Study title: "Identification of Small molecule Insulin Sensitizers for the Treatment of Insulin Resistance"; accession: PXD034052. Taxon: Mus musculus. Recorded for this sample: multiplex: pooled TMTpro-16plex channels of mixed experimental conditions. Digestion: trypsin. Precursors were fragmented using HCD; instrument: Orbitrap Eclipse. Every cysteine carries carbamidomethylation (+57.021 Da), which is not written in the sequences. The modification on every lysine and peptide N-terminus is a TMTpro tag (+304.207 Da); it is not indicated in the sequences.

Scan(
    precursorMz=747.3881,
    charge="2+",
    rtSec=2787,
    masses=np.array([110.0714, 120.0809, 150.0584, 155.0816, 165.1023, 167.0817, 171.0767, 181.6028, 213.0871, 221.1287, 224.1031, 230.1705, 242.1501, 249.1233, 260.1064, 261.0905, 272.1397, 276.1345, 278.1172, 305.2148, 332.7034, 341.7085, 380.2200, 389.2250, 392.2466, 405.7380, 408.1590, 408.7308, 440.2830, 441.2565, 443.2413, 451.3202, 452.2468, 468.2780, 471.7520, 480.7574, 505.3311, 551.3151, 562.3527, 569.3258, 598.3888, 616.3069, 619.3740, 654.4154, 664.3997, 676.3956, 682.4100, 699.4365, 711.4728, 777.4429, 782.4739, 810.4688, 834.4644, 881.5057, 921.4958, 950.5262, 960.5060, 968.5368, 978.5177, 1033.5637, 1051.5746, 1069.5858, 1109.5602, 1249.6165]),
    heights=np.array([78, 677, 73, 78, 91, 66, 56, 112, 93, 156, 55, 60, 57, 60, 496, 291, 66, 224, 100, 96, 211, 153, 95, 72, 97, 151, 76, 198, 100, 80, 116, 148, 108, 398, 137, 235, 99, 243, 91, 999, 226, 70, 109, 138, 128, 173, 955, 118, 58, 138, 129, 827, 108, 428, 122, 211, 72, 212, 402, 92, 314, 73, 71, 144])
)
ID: YTLQASTFQM (secure)
Modified residues: only the fixed ones; Theoretical neutral mass: 1492.7557 Da; Error: +4.0 ppm; Explained intensity: 62%; Bond coverage: 9 of 9; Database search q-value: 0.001; Protein: Cullin-1 (Cul1, Q9WTX6); Protein positions: 599-608
Ion assignments:
m/z 150.0584: y1
m/z 278.1172: y2
m/z 468.2780: b1
m/z 569.3258: b2
m/z 682.4100: b3
m/z 810.4688: b4
m/z 881.5057: b5
m/z 968.5368: b6
m/z 1069.5858: b7
m/z 260.1064: y2-H2O
m/z 261.0905: y2-NH3
m/z 408.1590: y3-NH3
m/z 551.3151: b2-H2O
m/z 664.3997: b3-H2O
m/z 950.5262: b6-H2O
m/z 1051.5746: b7-H2O
m/z 440.2830: a1
m/z 654.4154: a3
m/z 782.4739: a4
m/z 221.1287: TF-CO internal
m/z 242.1501: LQ internal
m/z 249.1233: TF internal
m/z 276.1345: FQ internal
m/z 120.0809: Imm-F
m/z 305.2148: tag ion